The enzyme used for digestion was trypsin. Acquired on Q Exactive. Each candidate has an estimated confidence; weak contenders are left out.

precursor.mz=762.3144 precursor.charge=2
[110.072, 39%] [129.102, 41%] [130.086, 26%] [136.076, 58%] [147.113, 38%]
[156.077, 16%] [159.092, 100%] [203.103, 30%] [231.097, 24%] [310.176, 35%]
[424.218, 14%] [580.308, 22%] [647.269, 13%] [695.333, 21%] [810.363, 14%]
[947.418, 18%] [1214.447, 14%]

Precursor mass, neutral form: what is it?
1522.614 Da, where the mass equals 2 times (m/z − 1.00728).

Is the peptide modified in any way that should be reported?
Yes, the following: carbamidomethylation on C4 and deamidation on N7.

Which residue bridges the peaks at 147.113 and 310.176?
Here the gap is 163.063, a match for tyrosine (Y) with its residue mass of 163.063.

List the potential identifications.
1. TEWC[Carbamidomethyl]HDN[Deamidated]GVNYK: confident

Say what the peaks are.
y1+ +K = 147.113; y2+ +Y = 310.176; y3+ +N = 424.218; y5+ +GV = 580.308; y6+ +N[Deamidated] = 695.333; y7+ +D = 810.363; y8+ +H = 947.418; y10++ +WC[Carbamidomethyl] = 647.269; b2+ +TE = 231.097; b10+ = 1214.447; y1-H2O+ = 129.102; y1-NH3+ = 130.086; a2+ = 203.103; imm H = 110.072; imm Y = 136.076; imm W = 159.092

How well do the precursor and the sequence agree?
Referenced to the computed m/z of 762.3146, the error is -0.3 ppm.

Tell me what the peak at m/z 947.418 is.
The ion y8+ accounts for m/z 947.418: the last 8 residues (HDNGVNYK), charge 1+.